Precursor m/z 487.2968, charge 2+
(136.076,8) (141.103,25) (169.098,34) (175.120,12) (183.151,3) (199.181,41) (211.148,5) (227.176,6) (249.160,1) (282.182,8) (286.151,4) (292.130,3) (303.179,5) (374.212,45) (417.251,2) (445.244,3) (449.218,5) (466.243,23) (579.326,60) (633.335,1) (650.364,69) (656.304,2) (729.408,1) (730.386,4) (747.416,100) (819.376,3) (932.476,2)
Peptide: LIPALYQR - 0.99
Mods: none; Molecular formula: C46H76N12O11; Calculated mass: 972.5757 Da; Share of listed intensity explained: 96%; Bond coverage: 6 of 7; Protein match: Glucose-6-phosphate 1-dehydrogenase (zwf, Q578Q7); Position in protein: 27-34; Organism: Brucella abortus; Order taken from the database: none
Peak identities:
175.12: y1+
303.18: y2+
466.24: y3+
579.33: y4+
650.36: y5+
747.42: y6+
374.21: y6++
227.18: b2+
286.15: y2-NH3+
449.22: y3-NH3+
633.34: y5-NH3+
730.39: y6-NH3+
199.18: a2+
141.10: int. PA-CO
169.10: int. PA
282.18: int. IPA
292.13: int. YQ
445.24: int. PALY
136.08: immonium Y

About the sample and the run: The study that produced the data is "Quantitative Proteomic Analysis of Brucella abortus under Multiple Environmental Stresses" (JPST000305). Sampled organism(s): Brucella abortus. Experimental condition: strain: 104-M; material: cells. Digestion was done with trypsin. Run on Q Exactive.